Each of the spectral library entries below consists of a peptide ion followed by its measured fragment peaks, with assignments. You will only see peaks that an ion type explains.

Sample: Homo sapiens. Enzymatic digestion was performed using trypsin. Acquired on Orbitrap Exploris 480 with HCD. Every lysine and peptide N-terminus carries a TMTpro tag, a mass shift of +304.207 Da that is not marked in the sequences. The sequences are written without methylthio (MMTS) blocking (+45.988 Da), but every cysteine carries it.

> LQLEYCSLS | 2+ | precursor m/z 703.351
136.0759, 100 (imm. Y) | 201.1235, 13 (y2-H2O) | 305.2150, 19 (tag ion) |
390.3027, 6 (a1) | 418.2982, 23 (b1) | 546.3573, 46 (b2) |
659.4402, 39 (b3) | 788.4825, 66 (b4) | 951.5488, 13 (b5)
Est. probability: 98%